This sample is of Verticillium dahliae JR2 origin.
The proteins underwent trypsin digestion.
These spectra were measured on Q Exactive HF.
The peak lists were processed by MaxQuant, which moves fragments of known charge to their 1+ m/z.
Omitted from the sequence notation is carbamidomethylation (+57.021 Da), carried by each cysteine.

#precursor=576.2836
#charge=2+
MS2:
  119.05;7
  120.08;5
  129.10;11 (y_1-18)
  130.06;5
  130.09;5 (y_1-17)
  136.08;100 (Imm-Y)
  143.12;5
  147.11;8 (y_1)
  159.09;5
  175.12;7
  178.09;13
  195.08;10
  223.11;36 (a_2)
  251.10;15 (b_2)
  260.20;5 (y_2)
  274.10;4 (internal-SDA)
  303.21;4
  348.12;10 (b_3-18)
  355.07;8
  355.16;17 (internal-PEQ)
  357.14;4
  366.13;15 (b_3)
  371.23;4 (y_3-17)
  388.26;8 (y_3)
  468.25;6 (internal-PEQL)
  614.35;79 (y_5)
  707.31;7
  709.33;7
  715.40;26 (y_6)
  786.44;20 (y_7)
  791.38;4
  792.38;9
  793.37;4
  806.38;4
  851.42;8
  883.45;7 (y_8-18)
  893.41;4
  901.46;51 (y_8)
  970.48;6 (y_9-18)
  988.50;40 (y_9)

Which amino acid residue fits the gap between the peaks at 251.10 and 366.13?
Difference 115.03, in line with aspartate (D) (residue mass 115.03).

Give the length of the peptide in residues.
It has 10 residues.

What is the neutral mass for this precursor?
Taking the proton mass 1.00728 off the m/z and then multiplying by 2 gives 1150.553 Da.

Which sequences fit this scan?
{"YSDATPEQLK": "99%"}

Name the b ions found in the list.
b2 and b3.

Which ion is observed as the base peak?
You are looking at Imm-Y at m/z 136.08, which corresponds to the immonium ion of tyrosine.